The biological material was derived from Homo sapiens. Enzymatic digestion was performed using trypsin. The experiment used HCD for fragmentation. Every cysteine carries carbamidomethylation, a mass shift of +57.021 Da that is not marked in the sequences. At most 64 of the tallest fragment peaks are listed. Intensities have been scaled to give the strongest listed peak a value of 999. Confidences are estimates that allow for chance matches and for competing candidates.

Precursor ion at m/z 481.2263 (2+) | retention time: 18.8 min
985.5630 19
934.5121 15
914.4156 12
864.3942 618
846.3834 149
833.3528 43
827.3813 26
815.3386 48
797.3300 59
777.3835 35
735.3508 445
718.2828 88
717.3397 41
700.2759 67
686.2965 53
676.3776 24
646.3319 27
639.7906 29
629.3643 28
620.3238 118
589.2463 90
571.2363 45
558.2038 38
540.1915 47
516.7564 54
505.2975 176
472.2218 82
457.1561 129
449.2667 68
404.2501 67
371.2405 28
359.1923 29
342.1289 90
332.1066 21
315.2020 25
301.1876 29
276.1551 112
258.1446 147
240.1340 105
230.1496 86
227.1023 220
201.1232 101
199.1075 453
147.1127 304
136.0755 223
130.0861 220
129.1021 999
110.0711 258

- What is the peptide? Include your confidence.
  PETDDKEK (prob. 0.85); else EPDTWWK (prob. 0.10)

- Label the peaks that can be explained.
  129.1021 → y1-H2O
130.0861 → y1-NH3
147.1127 → y1
199.1075 → a2
227.1023 → b2
258.1446 → y2-H2O
276.1551 → y2
332.1066 → TDD internal
404.2501 → y3
472.2218 → prec-H2O++
540.1915 → b5-H2O
558.2038 → b5
686.2965 → b6
717.3397 → y6-H2O
735.3508 → y6
797.3300 → b7-H2O
815.3386 → b7
846.3834 → y7-H2O
864.3942 → y7